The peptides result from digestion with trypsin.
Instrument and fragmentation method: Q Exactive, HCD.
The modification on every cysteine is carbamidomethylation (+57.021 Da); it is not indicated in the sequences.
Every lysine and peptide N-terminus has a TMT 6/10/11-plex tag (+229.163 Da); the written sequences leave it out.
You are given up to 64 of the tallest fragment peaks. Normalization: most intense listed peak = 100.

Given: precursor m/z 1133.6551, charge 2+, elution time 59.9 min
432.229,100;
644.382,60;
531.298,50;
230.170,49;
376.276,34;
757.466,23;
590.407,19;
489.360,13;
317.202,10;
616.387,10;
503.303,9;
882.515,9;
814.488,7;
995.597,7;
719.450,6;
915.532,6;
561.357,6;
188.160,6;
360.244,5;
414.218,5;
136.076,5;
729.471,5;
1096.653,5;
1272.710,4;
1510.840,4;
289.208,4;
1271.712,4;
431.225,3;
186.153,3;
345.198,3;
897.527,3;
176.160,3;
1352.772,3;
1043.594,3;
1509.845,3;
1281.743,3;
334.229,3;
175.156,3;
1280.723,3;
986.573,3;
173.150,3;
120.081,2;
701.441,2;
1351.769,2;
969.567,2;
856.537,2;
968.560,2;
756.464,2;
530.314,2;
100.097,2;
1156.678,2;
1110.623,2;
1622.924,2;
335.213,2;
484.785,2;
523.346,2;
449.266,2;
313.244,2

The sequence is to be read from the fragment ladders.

The precursor at m/z 1133.6551, charge 2+, has a neutral mass of 2265.296 Da.

Stepping through the y ions from the C-terminus, beginning from water plus a proton (19.018):
y1 376.276: +357.258 = K(+229.16)
y2 489.360: +113.084 = L/I
y3 590.407: +101.047 = T
y4 719.450: +129.043 = E
y5 882.515: +163.065 = Y
y6 995.597: +113.082 = L/I
y7 1110.623: +115.026 = D
y9 1280.723: +170.100 = possibly A + V, or G + L/I (order not shown)
y10 1351.769: +71.046 = A
y12 1509.845: +158.076 = possibly A + S, or G + T (order not shown)
y13 1622.924: +113.079 = L/I
What is left from the last y ion to MH+: 643.38 = an open gap

The b series goes from the N-terminus, and its starting value is a proton (1.007):
b1 317.202: +316.195 = S with the terminal +229.16
b2 432.229: +115.027 = D
b3 531.298: +99.069 = V
b4 644.382: +113.084 = L/I
b5 757.466: +113.084 = L/I
b6 814.488: +57.022 = G
b7 915.532: +101.044 = T
b8 986.573: +71.041 = A
b9 1043.594: +57.021 = G
b10 1156.678: +113.084 = L/I
b11 1271.712: +115.034 = D

SDVLLGTAGLDIYETLK, calculated mass 2265.287 Da, is the peptide that was matched. These steps cannot tell L from I.

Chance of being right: 99%
Assignments:
136.076: imm. Y
230.170: whole tag
289.208: a1+
317.202: b1+
376.276: y1+
414.218: b2-H2O+
432.229: b2+
489.360: y2+
503.303: a3+
531.298: b3+
590.407: y3+
616.387: a4+
644.382: b4+
701.441: y4-H2O+
719.450: y4+
729.471: a5+
757.466: b5+
814.488: b6+
882.515: y5+
897.527: b7-H2O+
915.532: b7+
968.560: b8-H2O+
969.567: b8-H2O+ isotope
986.573: b8+
995.597: y6+
1043.594: b9+
1110.623: y7+
1156.678: b10+
1271.712: b11+
1272.710: b11+ isotope
1280.723: y9+
1351.769: y10+
1352.772: y10+ isotope
1509.845: y12+
1510.840: y12+ isotope
1622.924: y13+